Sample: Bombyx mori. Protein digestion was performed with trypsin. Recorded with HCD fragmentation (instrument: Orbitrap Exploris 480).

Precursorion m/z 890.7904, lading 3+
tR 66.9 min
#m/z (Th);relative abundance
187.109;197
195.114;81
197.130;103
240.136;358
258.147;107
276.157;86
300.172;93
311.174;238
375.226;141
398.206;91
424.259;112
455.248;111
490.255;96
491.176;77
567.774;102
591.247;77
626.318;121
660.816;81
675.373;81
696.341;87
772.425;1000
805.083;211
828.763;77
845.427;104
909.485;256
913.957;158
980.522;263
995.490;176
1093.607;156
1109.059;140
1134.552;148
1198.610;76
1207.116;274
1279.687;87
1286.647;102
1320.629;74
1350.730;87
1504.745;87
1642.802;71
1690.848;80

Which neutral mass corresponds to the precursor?
A neutral mass of 2669.349 Da follows from (m/z − 1.00728) × 3.

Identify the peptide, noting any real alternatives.
VSAPVNLYHSHDAWLAHPK[Carbamidomethyl]DVEK (confidence 90%)

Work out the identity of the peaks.
772.425 y6 | 240.136 b3-18 | 1207.116 y20(2+) | 980.522 y8 | 909.485 y7 | 311.174 int PVN | 805.083 y20(3+) | 187.109 b2 | 995.490 y16(2+) | 913.957 y15(2+) | 1093.607 y9 | 375.226 y3 | 1109.059 y18(2+) | 626.318 int PK[Carbamidomethyl]DVE | 424.259 int PVNL | 455.248 y7(2+) | 258.147 b3 | 845.427 y14(2+) | 197.130 int PV | 490.255 y4 | 300.172 int WL | 398.206 int PK[Carbamidomethyl]D | 1279.687 y10 | 1350.730 y11 | 696.341 b13(2+) | 276.157 y2 | 675.373 y5 | 1690.848 b15 | 828.763 y21(3+) | 1198.610 y20-17(2+)